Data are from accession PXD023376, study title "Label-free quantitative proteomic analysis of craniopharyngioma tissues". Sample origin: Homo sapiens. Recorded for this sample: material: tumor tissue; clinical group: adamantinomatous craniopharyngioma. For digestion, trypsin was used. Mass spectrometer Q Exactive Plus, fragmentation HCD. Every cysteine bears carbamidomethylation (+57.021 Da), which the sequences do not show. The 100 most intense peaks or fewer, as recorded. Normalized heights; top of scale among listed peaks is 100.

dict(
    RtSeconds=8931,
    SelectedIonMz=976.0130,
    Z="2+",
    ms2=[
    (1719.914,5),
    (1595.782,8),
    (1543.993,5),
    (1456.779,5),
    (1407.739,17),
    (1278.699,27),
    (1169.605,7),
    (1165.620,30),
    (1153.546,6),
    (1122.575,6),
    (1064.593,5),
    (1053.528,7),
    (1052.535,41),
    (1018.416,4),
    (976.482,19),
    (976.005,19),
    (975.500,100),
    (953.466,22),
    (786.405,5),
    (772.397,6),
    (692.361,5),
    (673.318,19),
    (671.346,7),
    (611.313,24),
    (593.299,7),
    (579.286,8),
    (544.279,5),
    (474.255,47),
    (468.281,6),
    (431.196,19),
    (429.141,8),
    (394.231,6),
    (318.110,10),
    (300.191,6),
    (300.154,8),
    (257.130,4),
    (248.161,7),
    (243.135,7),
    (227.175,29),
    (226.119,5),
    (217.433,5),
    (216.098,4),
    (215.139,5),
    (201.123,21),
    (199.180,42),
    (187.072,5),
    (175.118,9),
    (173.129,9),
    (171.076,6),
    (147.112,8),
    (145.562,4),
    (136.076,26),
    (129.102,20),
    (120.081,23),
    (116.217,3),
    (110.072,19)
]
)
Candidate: LLEGMELIVS[+27.9949]QVHPETK
Conf.: fairly confident
Modified residues: formylation on S10; Precursor mass error: -0.9 ppm; Share of listed intensity explained: 53%; Cleavages seen: 10 of 16; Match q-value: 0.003; Species: Homo sapiens; Measured neutral mass: 1950.011 Da
Marked peaks: 474.255 is y4 | 199.180 is a2 | 1052.535 is y9 | 1165.620 is y10 | 227.175 is b2 | 1278.699 is y11 | 611.313 is y5 | 953.466 is y8 | 129.102 is y1-H2O | 110.072 is H immonium | 431.196 is internal LEGM | 673.318 is b6 | 1407.739 is y12 | 318.110 is internal EGM | 147.112 is y1 | 300.154 is internal LEG | 248.161 is y2 | 593.299 is y5-H2O | 243.135 is internal LE | 786.405 is b7 | 215.139 is internal LE-CO | 187.072 is internal EG | 544.279 is b5